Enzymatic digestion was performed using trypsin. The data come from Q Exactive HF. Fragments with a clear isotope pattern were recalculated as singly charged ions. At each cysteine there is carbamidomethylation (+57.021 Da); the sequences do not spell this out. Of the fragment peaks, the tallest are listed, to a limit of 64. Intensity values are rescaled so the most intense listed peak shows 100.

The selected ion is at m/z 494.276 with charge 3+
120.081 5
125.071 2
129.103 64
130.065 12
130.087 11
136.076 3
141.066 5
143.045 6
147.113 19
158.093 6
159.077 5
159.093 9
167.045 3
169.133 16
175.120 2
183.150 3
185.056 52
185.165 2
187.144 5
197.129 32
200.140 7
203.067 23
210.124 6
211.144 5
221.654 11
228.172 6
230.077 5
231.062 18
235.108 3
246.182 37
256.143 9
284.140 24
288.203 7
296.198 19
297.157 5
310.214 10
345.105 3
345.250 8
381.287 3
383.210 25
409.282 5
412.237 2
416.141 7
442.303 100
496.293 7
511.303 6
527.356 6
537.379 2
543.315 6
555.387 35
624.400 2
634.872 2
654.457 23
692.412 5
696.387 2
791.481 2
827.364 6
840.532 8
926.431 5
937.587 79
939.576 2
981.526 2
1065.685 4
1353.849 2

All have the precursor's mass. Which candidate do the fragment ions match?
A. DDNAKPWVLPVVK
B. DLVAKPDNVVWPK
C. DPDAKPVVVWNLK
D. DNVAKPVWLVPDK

Candidate A. Matching the b and y ions to the spectrum gives 15 for A, 1 for B, 2 for C and 2 for D.

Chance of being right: 99%
Peak assignments:
y1-18: 129.103
y1-17: 130.087
y1: 147.113
W immonium: 159.093
internal PV-28: 169.133
internal LP-28: 183.150
internal PV: 197.129
internal AK: 200.140
a2: 203.067
internal LP: 211.144
y4^2: 221.654
y2-18: 228.172
internal DN: 230.077
b2: 231.062
y2: 246.182
internal PW-28: 256.143
internal PW: 284.140
internal PVV: 296.198
internal VLP: 310.214
b3: 345.105
y3: 345.250
internal PWV: 383.210
internal VLPV: 409.282
internal KPW: 412.237
b4: 416.141
y4: 442.303
internal PWVL: 496.293
internal KPWV: 511.303
y5: 555.387
y6: 654.457
internal PWVLPV: 692.412
b7: 827.364
y7: 840.532
b8: 926.431
y8: 937.587
y9: 1065.685